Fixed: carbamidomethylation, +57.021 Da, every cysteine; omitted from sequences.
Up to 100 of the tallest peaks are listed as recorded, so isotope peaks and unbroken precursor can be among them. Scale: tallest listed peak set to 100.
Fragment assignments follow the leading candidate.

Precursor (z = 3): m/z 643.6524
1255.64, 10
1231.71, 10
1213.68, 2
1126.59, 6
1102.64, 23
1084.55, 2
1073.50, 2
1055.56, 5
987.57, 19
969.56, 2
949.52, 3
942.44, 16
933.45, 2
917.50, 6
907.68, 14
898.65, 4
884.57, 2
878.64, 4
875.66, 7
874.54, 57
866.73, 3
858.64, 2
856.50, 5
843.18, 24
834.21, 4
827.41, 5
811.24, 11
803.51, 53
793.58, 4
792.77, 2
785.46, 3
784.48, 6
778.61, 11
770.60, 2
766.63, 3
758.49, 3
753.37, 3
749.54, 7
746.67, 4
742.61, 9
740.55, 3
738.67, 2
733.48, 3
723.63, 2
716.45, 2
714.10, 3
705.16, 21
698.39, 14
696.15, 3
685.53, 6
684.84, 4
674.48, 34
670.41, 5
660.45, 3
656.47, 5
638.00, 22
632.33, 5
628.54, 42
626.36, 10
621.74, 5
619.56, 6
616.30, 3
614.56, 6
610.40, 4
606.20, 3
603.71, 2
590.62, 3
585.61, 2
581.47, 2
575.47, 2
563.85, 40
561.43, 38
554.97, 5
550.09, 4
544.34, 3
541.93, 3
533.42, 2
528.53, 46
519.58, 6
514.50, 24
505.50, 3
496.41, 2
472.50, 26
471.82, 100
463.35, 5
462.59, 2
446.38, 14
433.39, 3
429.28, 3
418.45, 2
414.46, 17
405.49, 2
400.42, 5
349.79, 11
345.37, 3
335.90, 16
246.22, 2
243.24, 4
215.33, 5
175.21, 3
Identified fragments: 175.21 = y1; 246.22 = y2; 345.37 = y3; 446.38 = y4; 674.48 = y6; 803.51 = y7; 874.54 = y8; 987.57 = y9; 1102.64 = y10; 1231.71 = y11; 433.39 = b3; 698.39 = b5; 349.79 = b5^2; 827.41 = b6; 414.46 = b6^2; 942.44 = b7; 471.82 = b7^2; 1055.56 = b8; 528.53 = b8^2; 1126.59 = b9; 563.85 = b9^2; 1255.64 = b10; 628.54 = b10^2; 742.61 = b12^2; 656.47 = y6-H2O; 561.43 = y5 or b4; 638.00 = prec-H2O^3; 875.66 = y8 iso1
Interpretation: FREQHEDLAEIDTVAR
Conf.: firm, 99%
Other contenders: n/a
Modifications: none
Chemical formula: C82H129N25O29
Mass error: -1.8 ppm
Intensity explained: 62%
Precursor neutral mass: 1927.935 Da
Residues whose order the peaks leave open: F1-E3, Q4-H5, I11-D12

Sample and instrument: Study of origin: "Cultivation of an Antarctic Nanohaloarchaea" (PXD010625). The sample: run type: fraction series; organism: Candidatus Nanohaloarchaeum antarcticus with Halorubrum lacusprofundi (enrichment co-culture); material: cells (whole cell protein extract); extract: SDS-PAGE gel slice, in-gel trypsin digest; fraction: gel slice 52-95 kDa. The digestion used trypsin. MS used: Orbitrap Fusion Lumos. Fragments were measured at unit resolution, so match them within 0.5 m/z.